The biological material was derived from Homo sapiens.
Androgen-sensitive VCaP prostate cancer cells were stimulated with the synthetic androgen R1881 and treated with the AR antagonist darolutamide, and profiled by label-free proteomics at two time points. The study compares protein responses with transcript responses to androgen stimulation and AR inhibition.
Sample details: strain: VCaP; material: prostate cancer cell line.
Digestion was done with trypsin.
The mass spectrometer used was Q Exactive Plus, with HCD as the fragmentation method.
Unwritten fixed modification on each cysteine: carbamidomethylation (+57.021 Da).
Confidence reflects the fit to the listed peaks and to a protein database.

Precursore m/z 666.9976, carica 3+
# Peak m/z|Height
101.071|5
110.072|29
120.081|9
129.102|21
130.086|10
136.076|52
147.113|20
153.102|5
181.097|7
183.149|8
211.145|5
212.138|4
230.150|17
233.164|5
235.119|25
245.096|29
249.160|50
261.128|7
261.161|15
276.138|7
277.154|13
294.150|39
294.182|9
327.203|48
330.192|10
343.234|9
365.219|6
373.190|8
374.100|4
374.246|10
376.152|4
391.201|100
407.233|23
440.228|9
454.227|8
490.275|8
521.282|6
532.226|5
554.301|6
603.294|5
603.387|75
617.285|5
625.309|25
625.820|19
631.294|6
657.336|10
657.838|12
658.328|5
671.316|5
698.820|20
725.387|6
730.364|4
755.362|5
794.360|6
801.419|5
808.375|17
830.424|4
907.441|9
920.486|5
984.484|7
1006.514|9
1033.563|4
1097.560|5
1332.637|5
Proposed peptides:
#1 LYEQHHVVQDM(+15.99)LVPM(+15.99)K: 99%
Calculated mass: 1997.9703 Da; Error: +0.3 ppm; Matched intensity: 62%; Cleavages seen: 11 of 15; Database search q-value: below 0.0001; Protein: Delta(24)-sterol reductase (DHCR24, Q15392); Taxon: Homo sapiens; Neutral mass: 1997.971 Da
Assignments: 147.113 y1, 294.150 y2, 391.201 y3, 490.275 y4, 277.154 b2, 671.316 b5, 808.375 b6, 907.441 b7, 454.227 b7^2, 1006.514 b8, 625.309 b10^2, 698.820 b11^2, 755.362 b12^2, 129.102 y1-H2O, 130.086 y1-NH3, 230.150 y2-CH4SO, 276.138 y2-H2O, 327.203 y3-CH4SO, 373.190 y3-H2O, 801.419 y7-CH4SO, 1332.637 b11-CH4SO, 249.160 a2, 245.096 int PM(+15.99), 261.128 int M(+15.99)L, 376.152 int DM(+15.99)L, 532.226 int EQHH, 101.071 imm Q, 110.072 imm H, 136.076 imm Y